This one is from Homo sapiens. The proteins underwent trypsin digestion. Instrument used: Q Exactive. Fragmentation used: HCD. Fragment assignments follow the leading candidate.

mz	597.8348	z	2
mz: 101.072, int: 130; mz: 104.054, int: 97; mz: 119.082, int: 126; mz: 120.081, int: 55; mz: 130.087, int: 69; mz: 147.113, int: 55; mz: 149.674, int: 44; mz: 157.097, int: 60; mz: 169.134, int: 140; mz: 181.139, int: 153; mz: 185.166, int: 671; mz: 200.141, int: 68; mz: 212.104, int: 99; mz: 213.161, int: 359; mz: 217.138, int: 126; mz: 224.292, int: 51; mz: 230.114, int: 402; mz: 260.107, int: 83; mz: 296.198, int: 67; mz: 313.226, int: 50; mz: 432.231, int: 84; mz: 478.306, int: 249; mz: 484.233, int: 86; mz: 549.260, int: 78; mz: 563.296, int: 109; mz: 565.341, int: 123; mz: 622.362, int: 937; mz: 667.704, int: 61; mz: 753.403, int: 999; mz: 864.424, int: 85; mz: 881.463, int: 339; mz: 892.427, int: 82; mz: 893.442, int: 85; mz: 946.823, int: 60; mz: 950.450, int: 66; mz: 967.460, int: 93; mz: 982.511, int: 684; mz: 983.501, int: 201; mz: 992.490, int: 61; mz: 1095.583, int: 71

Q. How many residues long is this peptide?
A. Its length is 11 residues.

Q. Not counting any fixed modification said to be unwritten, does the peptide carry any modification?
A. Yes, the peptide bears a heavy SILAC label on R11.

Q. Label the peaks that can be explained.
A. 181.139 y1 +R(+6.02), 478.306 y4 +PSI, 565.341 y5 +S, 622.362 y6 +G, 753.403 y7 +M, 881.463 y8 +Q, 982.511 y9 +T, 1095.583 y10 +L, 213.161 b2 +VL, 432.231 y8-H2O++, 296.198 b3-H2O, 185.166 a2, 212.104 int(TQ-H2O), 230.114 int(TQ), 260.107 int(QM), 101.072 Imm-Q, 104.054 Imm-M

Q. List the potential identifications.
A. VLTQMGSPSIR(+6.02) [99%]

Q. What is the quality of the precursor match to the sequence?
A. The m/z should be 597.8340 in theory, so the error is +1.4 ppm.